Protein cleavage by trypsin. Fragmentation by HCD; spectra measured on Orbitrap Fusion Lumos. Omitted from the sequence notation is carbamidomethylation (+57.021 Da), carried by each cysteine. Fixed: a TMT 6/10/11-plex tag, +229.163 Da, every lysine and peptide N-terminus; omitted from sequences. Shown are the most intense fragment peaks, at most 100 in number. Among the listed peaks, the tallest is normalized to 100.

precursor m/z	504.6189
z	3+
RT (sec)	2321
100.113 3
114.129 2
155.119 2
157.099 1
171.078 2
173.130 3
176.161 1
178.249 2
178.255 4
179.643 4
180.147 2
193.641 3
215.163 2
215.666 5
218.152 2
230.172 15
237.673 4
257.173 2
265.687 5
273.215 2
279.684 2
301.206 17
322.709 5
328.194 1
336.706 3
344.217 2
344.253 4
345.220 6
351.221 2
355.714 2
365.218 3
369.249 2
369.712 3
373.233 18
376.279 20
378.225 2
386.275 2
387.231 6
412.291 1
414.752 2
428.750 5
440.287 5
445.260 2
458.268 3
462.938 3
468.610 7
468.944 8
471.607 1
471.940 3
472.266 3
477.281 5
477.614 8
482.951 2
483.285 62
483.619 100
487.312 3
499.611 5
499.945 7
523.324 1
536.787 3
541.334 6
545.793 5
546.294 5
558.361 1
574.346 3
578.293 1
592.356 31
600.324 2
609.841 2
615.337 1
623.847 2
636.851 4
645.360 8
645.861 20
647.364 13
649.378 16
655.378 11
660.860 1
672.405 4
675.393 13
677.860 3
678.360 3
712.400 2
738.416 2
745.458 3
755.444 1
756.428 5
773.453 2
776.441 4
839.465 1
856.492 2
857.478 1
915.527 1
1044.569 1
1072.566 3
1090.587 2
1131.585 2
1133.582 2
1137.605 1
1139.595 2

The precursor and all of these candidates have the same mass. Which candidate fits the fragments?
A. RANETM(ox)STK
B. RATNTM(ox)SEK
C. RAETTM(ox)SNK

Option B, RATNTM(ox)SEK. Looking at matched b and y ions, we get 3 for A, 10 for B and 3 for C.

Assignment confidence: 99%
Peak assignments:
483.62,precursor-64(3+) isotope
483.29,precursor-64(3+)
592.36,y3
376.28,y1
230.17,tag ion
675.39,y4-64
655.38,b4-17
541.33,b3-17
387.23,b5(2+)
440.29,b2-17
756.43,b5-17
776.44,y5-64
672.41,b4
336.71,b4(2+)
487.31,y2-18
574.35,y3-18
745.46,a5
193.64,b1(2+)
1072.57,b8-64
773.45,b5
856.49,b6-64
279.68,b3(2+)
386.28,b1
378.23,b5-18(2+)
558.36,b3
328.19,b4-17(2+)
755.44,b5-18